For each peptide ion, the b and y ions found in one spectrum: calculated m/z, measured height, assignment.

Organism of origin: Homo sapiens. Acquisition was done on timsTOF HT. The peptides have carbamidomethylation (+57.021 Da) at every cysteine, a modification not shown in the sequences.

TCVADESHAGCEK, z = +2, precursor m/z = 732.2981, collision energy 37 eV
262.086 76 b2
493.208 74 y4
547.218 53 b5
564.245 100 y5
676.261 28 b6
701.304 51 y6
788.336 92 y7
917.378 51 y8
971.389 80 b9
1032.405 28 y9
1103.442 91 y10
1202.511 53 y11
1317.483 23 b12

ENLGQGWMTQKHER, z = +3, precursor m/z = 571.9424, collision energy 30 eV
244.093 49 b2
304.162 27 y2
349.191 32 y5²⁺
399.714 12 y6²⁺
441.220 37 y3
465.235 100 y7²⁺
558.274 43 y8²⁺
586.785 67 y9²⁺
650.814 31 y10²⁺
679.325 72 y11²⁺
697.374 21 y5
735.867 30 y12²⁺
792.889 29 y13²⁺
798.422 24 y6
929.462 23 y7
1115.542 28 y8
1145.504 16 b10
1300.621 31 y10

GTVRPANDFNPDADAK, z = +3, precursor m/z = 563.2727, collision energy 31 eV
308.650 98 y6²⁺
404.214 64 y4
414.246 64 b4
519.241 52 y5
582.336 56 b6
616.294 100 y6
696.379 75 b7
730.337 35 y7
811.406 64 b8
877.405 42 y8
958.474 61 b9
1072.517 33 b10
1177.512 56 y11

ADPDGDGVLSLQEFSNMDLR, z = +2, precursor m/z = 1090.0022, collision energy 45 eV
288.203 51 y2
648.313 57 y5
727.289 54 b8
735.345 100 y6
840.373 65 b9
882.414 64 y7
1040.490 46 b11
1139.515 41 y9
1168.548 64 b12

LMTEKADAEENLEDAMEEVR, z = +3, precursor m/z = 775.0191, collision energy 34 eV
274.187 44 y2
346.180 28 b3
489.713 100 y8²⁺
495.234 76 b9²⁺
532.273 25 y4
603.317 40 b5
616.777 66 b11²⁺
663.313 23 y5
673.319 38 b12²⁺
734.350 54 y6
737.840 45 b13²⁺
789.381 39 b7
830.872 35 b15²⁺
849.377 39 y7
860.418 28 b8
978.420 19 y8
989.439 56 y17²⁺
989.461 32 b9
1039.963 84 y18²⁺
1118.503 81 b10
1205.547 34 y10
1232.546 17 b11

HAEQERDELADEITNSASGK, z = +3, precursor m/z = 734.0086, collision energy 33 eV
291.166 77 y3
362.203 98 y4
563.278 57 y6
590.273 42 b10²⁺
647.787 91 b11²⁺
664.326 46 y7
777.410 59 y8
906.453 41 y9
919.911 75 b16²⁺
955.430 41 b17²⁺
998.946 67 b18²⁺
1031.980 100 y19²⁺